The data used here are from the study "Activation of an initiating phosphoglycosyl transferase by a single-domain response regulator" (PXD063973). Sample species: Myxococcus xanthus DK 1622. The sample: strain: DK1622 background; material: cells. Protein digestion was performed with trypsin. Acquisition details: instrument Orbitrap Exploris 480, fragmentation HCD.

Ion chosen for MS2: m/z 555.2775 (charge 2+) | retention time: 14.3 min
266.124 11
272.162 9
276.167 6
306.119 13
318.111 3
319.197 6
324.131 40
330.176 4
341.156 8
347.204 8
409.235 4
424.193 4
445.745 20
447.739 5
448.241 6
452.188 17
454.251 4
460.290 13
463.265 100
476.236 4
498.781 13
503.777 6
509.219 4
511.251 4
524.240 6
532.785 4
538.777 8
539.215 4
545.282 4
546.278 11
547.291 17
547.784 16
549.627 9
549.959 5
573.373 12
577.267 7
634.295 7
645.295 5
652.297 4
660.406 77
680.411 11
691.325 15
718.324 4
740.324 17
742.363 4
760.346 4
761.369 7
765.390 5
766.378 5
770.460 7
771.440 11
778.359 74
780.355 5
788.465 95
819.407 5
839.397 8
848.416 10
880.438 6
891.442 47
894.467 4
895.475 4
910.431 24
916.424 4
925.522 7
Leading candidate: AFISNEETAK
Certainty: 0.99
Competing matches: nothing close
Share of listed intensity explained: 19%; From protein: Type I restriction enzyme R protein N-terminal domain-containing protein (MXAN_6798, Q1CXF8); Location: 18-27; Organism: Myxococcus xanthus; Stretches of unproven order: A1-F2, N5-E6, T8-K10
Fragment ions:
ion	m/z
y3+	319.20
y4+	448.24
y6+	691.33
y7+	778.36
y8+	891.44
y7-H2O+	760.35
y9-NH3++	511.25
b6-NH3+	645.30
prec-H2O++	546.28